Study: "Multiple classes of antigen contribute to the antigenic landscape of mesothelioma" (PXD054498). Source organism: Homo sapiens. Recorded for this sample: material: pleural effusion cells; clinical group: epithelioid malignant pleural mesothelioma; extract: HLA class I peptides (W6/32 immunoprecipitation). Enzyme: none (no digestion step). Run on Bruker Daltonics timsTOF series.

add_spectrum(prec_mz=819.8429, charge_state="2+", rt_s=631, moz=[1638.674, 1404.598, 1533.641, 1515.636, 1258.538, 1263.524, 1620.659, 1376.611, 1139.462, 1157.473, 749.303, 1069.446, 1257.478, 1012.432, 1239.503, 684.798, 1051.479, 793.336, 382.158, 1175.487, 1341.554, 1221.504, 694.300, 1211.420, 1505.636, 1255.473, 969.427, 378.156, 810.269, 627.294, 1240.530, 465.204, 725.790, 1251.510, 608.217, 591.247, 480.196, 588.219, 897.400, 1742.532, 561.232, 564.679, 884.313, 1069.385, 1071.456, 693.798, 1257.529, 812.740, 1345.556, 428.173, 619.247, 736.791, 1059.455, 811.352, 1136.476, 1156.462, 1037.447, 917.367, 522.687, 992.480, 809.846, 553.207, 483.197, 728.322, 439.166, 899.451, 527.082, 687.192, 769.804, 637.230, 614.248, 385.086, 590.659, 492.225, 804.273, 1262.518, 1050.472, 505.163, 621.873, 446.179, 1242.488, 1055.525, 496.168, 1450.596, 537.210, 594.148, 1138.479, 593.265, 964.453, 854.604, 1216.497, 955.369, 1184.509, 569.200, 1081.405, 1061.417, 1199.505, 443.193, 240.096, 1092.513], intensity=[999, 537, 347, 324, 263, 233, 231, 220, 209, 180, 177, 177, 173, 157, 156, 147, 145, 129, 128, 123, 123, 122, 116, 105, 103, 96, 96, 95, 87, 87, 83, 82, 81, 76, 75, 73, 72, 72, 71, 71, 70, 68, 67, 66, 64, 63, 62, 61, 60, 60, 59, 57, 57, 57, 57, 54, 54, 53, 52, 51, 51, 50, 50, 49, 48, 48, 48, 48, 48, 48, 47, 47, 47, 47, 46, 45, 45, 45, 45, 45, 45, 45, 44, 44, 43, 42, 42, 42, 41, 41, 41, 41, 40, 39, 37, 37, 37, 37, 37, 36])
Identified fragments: 382.158 [y3]; 443.193 [NRGD internal]; 446.179 [b5-H2O]; 465.204 [y4-H2O]; 483.197 [y4]; 693.798 [b13-H2O²⁺]; 694.300 [b13-NH3²⁺]; 725.790 [y13²⁺]; 897.400 [b8]; 1012.432 [y9]; 1069.446 [b10]; 1138.479 [b11-H2O]; 1139.462 [b11-NH3]; 1156.462 [b11]; 1157.473 [y10-H2O]; 1175.487 [y10]; 1239.503 [b12-H2O]; 1257.529 [b12]; 1262.518 [y11]; 1345.556 [y12-H2O]; 1376.611 [a13]; 1404.598 [b13]; 1450.596 [y13]; 1505.636 [a14]; 1515.636 [b14-H2O]; 1533.641 [b14]; 1638.674 [precursor]
Peptide: TSSTSYNRGDSTFES
Reliability: 99%
Other candidates: -
Backbone bonds with an ion: 10 of 14
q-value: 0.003
Source protein: Fibrinogen alpha chain (FGA, P02671)
Taxon: Homo sapiens
Observed mass: 1637.671 Da
Stretches of unproven order: T1-S2, S3-T4, N7-R8, G9-D10